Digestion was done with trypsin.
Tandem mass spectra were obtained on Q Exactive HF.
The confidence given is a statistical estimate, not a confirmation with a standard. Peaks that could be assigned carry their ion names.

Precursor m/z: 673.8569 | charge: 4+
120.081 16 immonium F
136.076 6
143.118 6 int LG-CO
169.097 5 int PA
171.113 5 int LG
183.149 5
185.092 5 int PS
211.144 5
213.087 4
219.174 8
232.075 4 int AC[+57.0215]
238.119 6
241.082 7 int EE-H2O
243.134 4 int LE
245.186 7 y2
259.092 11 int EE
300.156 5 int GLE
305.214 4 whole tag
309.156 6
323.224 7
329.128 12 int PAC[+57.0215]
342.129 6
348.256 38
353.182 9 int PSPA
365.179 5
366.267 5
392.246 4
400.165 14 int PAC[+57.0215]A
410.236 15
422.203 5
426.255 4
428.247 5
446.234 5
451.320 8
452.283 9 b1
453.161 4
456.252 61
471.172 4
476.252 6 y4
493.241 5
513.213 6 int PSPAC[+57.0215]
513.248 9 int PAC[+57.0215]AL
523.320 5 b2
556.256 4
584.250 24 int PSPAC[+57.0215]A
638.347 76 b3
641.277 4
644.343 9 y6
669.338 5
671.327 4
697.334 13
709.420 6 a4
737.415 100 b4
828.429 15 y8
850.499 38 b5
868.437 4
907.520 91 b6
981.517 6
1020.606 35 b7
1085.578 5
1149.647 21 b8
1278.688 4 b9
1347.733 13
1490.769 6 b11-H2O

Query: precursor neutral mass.
It is 2691.398 Da, since (m/z − 1.00728) × 4 gives that value.

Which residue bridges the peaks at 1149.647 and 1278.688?
The gap is 129.041, which matches glutamate (E), residue mass 129.043.

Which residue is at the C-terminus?
That is leucine or isoleucine (L/I).

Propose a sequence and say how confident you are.
[+304.2071]-FADVLGLEEETLGSVPSPAC[+57.0215]ALL
Posterior probability: 99%
Alternative assignments: none

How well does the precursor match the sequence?
Calculated m/z 673.8573 implies an error of -0.6 ppm.

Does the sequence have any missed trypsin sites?
No, none.

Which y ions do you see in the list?
y2, y4, y6 and y8.